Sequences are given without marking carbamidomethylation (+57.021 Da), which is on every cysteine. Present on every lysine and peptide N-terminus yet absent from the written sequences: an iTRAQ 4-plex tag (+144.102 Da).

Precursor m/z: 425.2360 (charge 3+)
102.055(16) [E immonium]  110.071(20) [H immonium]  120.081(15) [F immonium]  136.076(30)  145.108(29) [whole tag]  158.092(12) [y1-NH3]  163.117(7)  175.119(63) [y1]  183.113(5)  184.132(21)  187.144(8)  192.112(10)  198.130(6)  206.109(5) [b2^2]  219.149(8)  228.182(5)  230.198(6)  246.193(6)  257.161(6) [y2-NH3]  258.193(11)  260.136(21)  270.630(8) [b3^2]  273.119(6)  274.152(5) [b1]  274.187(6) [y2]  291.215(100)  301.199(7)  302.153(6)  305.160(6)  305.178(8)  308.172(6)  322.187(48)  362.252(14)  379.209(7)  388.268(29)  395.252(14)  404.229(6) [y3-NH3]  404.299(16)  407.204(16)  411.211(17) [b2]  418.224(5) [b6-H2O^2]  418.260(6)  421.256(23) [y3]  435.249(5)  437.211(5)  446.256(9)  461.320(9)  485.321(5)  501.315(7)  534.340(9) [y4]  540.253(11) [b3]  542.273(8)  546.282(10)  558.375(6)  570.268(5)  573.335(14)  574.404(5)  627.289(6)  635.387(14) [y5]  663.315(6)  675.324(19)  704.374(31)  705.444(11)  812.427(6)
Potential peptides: {"EHEVTIFVR": "highly likely"}
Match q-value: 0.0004; Organism: Mus musculus; Neutral mass: 1272.686 Da; Residues whose order the peaks leave open: none

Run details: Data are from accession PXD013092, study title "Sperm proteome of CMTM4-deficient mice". Source organism: Mus musculus. The sample: material: sperm; itraq mix: Cmtm4 knockout and wild type. Protease: trypsin. The instrument used was Q Exactive.